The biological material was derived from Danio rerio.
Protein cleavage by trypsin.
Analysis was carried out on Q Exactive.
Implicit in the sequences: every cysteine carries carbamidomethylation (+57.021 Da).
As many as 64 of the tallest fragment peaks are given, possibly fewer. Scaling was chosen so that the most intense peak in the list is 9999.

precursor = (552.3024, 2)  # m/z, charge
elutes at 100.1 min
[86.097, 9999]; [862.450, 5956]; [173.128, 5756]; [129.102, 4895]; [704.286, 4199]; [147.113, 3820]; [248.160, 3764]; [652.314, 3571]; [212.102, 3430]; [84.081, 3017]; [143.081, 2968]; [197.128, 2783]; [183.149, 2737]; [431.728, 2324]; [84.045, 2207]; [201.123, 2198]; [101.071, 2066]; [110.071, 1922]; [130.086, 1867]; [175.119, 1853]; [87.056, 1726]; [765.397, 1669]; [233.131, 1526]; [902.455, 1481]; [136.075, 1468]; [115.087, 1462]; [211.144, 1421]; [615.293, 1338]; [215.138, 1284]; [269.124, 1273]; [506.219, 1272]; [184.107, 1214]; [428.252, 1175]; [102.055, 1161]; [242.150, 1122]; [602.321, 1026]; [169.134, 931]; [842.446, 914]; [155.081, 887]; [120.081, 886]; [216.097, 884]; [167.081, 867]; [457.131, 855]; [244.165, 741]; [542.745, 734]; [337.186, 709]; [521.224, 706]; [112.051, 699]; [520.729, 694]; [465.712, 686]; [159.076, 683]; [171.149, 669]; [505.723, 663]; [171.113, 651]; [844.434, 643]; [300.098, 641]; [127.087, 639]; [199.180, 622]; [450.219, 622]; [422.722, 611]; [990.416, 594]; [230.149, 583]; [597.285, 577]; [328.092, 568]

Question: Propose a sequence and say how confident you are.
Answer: AAVPLTTSDTK (99%)

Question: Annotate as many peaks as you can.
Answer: y1 147.113, y2 248.160, y4 450.219, y6 652.314, y7 765.397, y8 862.450, y8++ 431.728, b2 143.081, b3 242.150, y1-H2O 129.102, y1-NH3 130.086, y2-H2O 230.149, y8-H2O 844.434, y8-H2O++ 422.722, a2 115.087, PLTTSD internal 615.293, imm(K-NH3) 84.081, imm(L/I) 86.097

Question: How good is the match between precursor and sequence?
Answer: The mass error is +2.9 ppm, as the calculated m/z is 552.3008.

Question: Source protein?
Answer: E3 ubiquitin-protein ligase HUWE1 isoform X1 (huwe1, A0AC58IK23), residues 1570 to 1580.